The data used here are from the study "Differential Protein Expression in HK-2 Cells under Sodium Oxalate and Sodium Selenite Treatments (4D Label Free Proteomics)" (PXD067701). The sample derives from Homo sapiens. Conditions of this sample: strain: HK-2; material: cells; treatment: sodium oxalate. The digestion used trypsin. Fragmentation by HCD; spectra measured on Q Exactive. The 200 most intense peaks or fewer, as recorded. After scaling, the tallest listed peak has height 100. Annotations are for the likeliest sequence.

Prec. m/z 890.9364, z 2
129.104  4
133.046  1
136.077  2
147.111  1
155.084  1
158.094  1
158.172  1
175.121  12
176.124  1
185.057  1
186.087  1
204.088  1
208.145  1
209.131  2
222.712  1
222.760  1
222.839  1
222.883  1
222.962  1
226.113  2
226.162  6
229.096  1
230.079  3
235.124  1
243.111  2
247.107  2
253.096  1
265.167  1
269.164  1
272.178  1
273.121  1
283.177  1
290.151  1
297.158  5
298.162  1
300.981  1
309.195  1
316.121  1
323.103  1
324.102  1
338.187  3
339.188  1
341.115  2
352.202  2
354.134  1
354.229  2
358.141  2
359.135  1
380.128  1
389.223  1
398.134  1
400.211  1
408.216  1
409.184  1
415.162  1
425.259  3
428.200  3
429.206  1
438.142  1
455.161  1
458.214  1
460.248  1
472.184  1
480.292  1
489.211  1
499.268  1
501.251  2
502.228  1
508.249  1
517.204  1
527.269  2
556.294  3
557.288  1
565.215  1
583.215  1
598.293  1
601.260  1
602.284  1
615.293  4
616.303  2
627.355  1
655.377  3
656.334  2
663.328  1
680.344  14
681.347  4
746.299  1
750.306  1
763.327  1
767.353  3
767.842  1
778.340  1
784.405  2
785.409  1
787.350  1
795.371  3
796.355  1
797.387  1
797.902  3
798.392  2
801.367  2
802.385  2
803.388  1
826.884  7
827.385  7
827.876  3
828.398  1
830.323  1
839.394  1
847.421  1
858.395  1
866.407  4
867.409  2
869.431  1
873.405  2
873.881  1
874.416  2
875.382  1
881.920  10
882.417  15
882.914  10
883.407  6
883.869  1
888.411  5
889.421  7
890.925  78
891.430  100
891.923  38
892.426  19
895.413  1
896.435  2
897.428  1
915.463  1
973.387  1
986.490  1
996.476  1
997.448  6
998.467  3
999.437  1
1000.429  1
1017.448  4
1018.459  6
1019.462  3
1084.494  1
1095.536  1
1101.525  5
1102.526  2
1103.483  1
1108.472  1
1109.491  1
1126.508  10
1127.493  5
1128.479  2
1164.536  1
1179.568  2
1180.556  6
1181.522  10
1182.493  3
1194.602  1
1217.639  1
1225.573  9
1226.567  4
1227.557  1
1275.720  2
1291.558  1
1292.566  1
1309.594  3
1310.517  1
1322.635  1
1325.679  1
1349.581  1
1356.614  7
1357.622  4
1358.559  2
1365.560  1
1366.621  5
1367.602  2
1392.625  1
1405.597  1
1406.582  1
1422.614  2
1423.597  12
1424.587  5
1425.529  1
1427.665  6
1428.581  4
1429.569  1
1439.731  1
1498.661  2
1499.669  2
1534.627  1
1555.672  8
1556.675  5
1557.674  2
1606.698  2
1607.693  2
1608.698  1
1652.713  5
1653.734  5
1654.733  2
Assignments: [(175.121, "y(1)+ +R"), (290.151, "y(2)+ +D"), (389.223, "y(3)+ +V"), (460.248, "y(4)+ +A"), (680.344, "y(6)+ +GY"), (795.371, "y(7)+ +D"), (866.407, "y(8)+ +A"), (997.448, "y(9)+ +M"), (1126.508, "y(10)+ +E"), (1225.573, "y(11)+ +V"), (1356.614, "y(12)+ +M"), (1427.665, "y(13)+ +A"), (1498.661, "y(14)+ +A"), (1555.672, "y(15)+ +G"), (778.340, "y(15)++"), (1652.713, "y(16)+ +P"), (826.884, "y(16)++"), (283.177, "b(3)+ +KPG"), (425.259, "b(5)+ +AA"), (556.294, "b(6)+ +M"), (655.377, "b(7)+ +V"), (784.405, "b(8)+ +E"), (915.463, "b(9)+ +M"), (986.490, "b(10)+ +A"), (1101.525, "b(11)+ +D"), (1392.625, "b(14)+ +GYA"), (1606.698, "b(16)+ +VD"), (158.094, "y(1)-NH3+"), (273.121, "y(2)-NH3+"), (663.328, "y(6)-NH3+"), (1108.472, "y(10)-H2O+"), (208.145, "b(2)-H2O+"), (209.131, "b(2)-NH3+"), (265.167, "b(3)-H2O+"), (1084.494, "b(11)-NH3+"), (881.920, "p-H2O++"), (882.417, "p-NH3++"), (890.925, "p++"), (297.158, "PGAA internal"), (428.200, "PGAAM internal"), (527.269, "PGAAMV internal"), (136.077, "imm Y"), (176.124, "y(1)+ isotope"), (298.162, "PGAA internal isotope"), (429.206, "PGAAM internal isotope"), (681.347, "y(6)+ isotope"), (785.409, "b(8)+ isotope"), (827.385, "y(16)++ isotope"), (867.409, "y(8)+ isotope"), (882.914, "p-NH3++ isotope"), (891.430, "p++ isotope"), (1102.526, "b(11)+ isotope"), (1226.567, "y(11)+ isotope"), (1357.622, "y(12)+ isotope"), (1499.669, "y(14)+ isotope"), (1556.675, "y(15)+ isotope"), (1557.674, "y(15)+ 2nd isotope"), (1607.693, "b(16)+ isotope"), (1608.698, "b(16)+ 2nd isotope")]
What it could be: {"KPGAAMVEMADGYAVDR": "firm"}
Modifications: none
Elemental formula: C75H121N21O25S2
Calculated monoisotopic mass: 1779.8284 Da
Precursor mass error: +16.8 ppm
Bonds covered: 15 of 16
Protein: Heterogeneous nuclear ribonucleoprotein L (HNRNPL, P14866)
Organism: Homo sapiens
Order taken from the database: G12-Y13